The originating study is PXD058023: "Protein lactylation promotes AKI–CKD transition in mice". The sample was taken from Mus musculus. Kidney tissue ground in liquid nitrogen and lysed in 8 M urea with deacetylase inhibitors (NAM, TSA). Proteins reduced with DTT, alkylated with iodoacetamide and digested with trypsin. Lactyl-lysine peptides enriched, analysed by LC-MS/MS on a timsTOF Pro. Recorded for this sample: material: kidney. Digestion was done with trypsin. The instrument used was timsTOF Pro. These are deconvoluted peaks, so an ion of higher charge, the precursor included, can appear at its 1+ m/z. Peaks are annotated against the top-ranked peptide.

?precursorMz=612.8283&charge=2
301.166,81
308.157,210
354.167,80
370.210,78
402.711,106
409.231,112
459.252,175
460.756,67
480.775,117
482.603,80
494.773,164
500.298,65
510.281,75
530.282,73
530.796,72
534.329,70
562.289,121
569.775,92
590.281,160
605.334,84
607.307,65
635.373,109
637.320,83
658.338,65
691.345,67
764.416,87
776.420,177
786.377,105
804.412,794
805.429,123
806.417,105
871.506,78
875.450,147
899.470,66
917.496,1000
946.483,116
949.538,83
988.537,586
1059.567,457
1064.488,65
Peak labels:
ion	m/z
y3 +AAF	308.157
y5 +K[hydroxyisobutyryl]I	635.373
y6 +E	764.416
b5	590.281
b6 +K[hydroxyisobutyryl]	804.412
b6^2	402.711
b7 +I	917.496
b7^2	459.252
b8 +A	988.537
b8^2	494.773
b9 +A	1059.567
b9^2	530.282
b7-H2O	899.470
a5	562.289
a6	776.420
Proposed peptide: FEALEK[hydroxyisobutyryl]IAAF
Probability: 0.90
Chemical formula: C59H89N11O17
Explained intensity: 66%
Cleavages seen: 6 of 9
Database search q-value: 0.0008
From protein: Glutathione S-transferase Mu 5 (Gstm5, P48774)
Protein positions: 191-200
Stretches of unproven order: F1-L4